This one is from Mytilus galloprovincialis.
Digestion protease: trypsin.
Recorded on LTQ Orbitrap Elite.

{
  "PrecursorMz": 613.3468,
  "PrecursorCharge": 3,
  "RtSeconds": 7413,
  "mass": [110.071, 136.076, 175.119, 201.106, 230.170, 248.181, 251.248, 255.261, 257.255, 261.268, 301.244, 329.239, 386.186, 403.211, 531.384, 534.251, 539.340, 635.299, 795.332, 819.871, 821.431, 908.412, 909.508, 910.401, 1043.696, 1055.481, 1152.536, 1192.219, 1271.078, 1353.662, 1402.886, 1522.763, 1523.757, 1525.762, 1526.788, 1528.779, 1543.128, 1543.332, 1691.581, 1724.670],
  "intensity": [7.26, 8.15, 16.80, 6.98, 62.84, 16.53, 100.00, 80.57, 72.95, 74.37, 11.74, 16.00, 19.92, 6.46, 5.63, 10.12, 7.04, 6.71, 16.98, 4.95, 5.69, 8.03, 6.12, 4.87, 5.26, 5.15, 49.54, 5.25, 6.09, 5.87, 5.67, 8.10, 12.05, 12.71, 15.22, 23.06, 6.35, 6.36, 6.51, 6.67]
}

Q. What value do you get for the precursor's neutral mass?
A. With 1.00728 as the proton mass, (m/z − 1.00728) × 3 = 1837.019 Da.

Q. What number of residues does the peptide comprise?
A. 11 residues long.

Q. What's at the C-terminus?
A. R, arginine.

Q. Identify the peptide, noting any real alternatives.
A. [TMT6plex]-VK[TMT6plex]PFIC[Carbamidomethyl]TMPMR (99%)

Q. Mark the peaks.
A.
ion	m/z
y1	175.12
whole tag	230.17
a1	301.24
b1	329.24
y3-NH3	386.19
y3	403.21
y4	534.25
y5	635.30
y6	795.33
y7	908.41
b5	1043.70
y8	1055.48
y9	1152.54

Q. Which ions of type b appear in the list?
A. b1 and b5.

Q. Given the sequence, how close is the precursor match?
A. The calculated m/z is 613.3467, so the error is +0.2 ppm.

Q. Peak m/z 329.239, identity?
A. The peak at m/z 329.239 is assigned to b1, which represents the first residue (V), charge 1+.

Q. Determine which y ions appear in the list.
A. y1, y3, y4, y5, y6, y7, y8 and y9.